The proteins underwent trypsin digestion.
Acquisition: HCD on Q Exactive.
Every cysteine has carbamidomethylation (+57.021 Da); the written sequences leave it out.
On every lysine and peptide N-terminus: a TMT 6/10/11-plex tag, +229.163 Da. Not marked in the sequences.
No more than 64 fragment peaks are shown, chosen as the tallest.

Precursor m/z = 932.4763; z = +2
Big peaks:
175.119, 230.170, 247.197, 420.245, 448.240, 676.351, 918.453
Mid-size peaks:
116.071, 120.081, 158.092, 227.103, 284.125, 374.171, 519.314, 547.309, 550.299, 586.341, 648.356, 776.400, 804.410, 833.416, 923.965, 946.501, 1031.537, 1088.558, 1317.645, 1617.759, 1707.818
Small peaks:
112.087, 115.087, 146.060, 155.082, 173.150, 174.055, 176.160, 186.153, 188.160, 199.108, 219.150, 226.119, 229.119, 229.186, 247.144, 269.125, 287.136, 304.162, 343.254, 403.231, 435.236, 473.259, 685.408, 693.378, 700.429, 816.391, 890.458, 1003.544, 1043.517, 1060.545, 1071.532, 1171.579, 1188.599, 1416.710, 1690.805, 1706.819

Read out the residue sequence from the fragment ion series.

The precursor at m/z 932.4763, charge 2+, has a neutral mass of 1862.938 Da.

y series, read from the C-terminus, beginning at water plus a proton (19.018):
y1 175.119: +156.101 = R
y2 304.162: +129.043 = E
y3 403.231: +99.069 = V
y4 550.299: +147.068 = F
y6 776.400: +226.101 = a gap that may be E + P (this step gives no order)
y7 833.416: +57.016 = G
y8 946.501: +113.085 = L/I
y9 1060.545: +114.044 = N
y10 1188.599: +128.054 = Q
y11 1317.645: +129.046 = E
y12 1416.710: +99.065 = V
Final y -> MH+: 447.24 = a gap that may be A + M(+15.99), or M + S, after taking off the terminal +229.16 (this step gives no order)

b series, N-terminal end first, starting from the mass of a proton (1.007):
b ion 448.240: +447.233 = a gap that may be A + M(+15.99), or M + S, after taking off the terminal +229.16 (this step gives no order)
b ion 547.309: +99.069 = V
b ion 676.351: +129.042 = E
b ion 804.410: +128.059 = Q
b ion 918.453: +114.043 = N
b ion 1031.537: +113.084 = L/I
b ion 1088.558: +57.021 = G

Reading, N- to C-terminus: (447.233 Da)VEQNLG(226.101 Da)FVER (unresolved stretches are given as masses). L stands for leucine or isoleucine, which have the same mass.

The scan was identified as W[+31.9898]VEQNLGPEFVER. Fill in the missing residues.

[+229.1629]-W[+31.9898] accounts for the 447.233 gap (calc. 447.232).
PE accounts for the 226.101 gap (calc. 226.095).
Calculated mass 1862.937 Da; observed 1862.938 Da.

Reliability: 90%
Annotation: b1 = 448.24 | y1 = 175.12 | whole tag = 230.17 | b5 = 918.45 | b3 = 676.35 | a1 = 420.25 | y4 = 550.30 | a2 = 519.31 | int(PE) = 227.10 | b2 = 547.31 | b4 = 804.41 | y7 = 833.42 | b6 = 1031.54 | b7 = 1088.56 | Imm-F = 120.08 | int(PEF) = 374.17 | int(GPE) = 284.13 | y8 = 946.50 | y1-NH3 = 158.09 | precursor-NH3^2 = 923.97 | a3 = 648.36 | y11 = 1317.65 | y6 = 776.40 | y10 = 1188.60 | int(GP) = 155.08 | a6 = 1003.54 | int(FV-CO) = 219.15 | y12 = 1416.71 | int(PE-CO) = 199.11 | y9 = 1060.55 | y2-NH3 = 287.14 | y2 = 304.16 | y10-NH3 = 1171.58 | y3 = 403.23 | y7-NH3 = 816.39 | Imm-R-NH3 = 112.09 | a5 = 890.46 | b7-NH3 = 1071.53 | y9-NH3 = 1043.52 | int(VE) = 229.12 | int(FV) = 247.14